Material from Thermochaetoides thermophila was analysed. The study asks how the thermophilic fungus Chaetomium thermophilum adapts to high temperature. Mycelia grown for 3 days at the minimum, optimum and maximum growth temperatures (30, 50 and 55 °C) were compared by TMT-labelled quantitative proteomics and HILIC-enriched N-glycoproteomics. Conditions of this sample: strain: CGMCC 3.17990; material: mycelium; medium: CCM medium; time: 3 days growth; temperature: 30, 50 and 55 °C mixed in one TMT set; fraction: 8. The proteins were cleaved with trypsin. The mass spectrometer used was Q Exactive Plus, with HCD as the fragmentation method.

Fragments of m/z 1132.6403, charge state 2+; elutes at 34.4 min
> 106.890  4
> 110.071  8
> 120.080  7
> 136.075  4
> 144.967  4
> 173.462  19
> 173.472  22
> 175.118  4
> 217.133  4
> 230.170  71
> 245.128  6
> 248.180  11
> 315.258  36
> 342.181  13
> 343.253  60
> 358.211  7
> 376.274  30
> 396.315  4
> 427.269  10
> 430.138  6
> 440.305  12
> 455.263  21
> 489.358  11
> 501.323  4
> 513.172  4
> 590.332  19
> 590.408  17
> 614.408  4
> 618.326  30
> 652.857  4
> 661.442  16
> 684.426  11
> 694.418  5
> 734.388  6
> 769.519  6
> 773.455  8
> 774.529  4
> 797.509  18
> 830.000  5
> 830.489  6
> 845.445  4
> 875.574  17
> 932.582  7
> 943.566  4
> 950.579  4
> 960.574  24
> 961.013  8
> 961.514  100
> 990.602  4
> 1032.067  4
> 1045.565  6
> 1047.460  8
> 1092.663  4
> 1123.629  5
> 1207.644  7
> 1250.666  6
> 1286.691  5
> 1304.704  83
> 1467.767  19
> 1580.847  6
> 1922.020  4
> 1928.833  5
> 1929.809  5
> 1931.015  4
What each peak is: 376.274 = y1 | 489.358 = y2 | 590.408 = y3 | 661.442 = y4 | 774.529 = y5 | 875.574 = y6 | 990.602 = y7 | 1207.644 = y9 | 1304.704 = y10 | 652.857 = y10^2+ | 1467.767 = y11 | 734.388 = y11^2+ | 1580.847 = y12 | 1922.020 = y15 | 961.514 = y15^2+ | 343.253 = b1 | 440.305 = b2 | 684.426 = b4 | 797.509 = b5 | 960.574 = b6 | 1286.691 = y10-H2O | 315.258 = a1 | 769.519 = a5 | 932.582 = a6 | 1123.629 = precursor-H2O^2+ | 217.133 = internal PF-CO | 245.128 = internal PF | 342.181 = internal PPF | 358.211 = internal PFL | 430.138 = internal PGC(cam)D | 455.263 = internal PPFL | 618.326 = internal PPFLY | 120.080 = immonium F | 136.075 = immonium Y | 230.170 = tag ion
Assignment: (tmt)-LPPFLYPGC(cam)DTLATLK(tmt) [0.99]
Modified residues: a TMT 6/10/11-plex tag on the N-terminus, carbamidomethylation on C9 and a TMT 6/10/11-plex tag on K16
Molecular formula: C101[13C]8H172N20[15N]2O27S
Calculated mass: 2263.2692 Da
Matched intensity: 77%
Protein: FAD-dependent oxidoreductase 2 FAD-binding domain-containing protein (CTHT_0020680, G0S3E1)
Species: Chaetomium thermophilum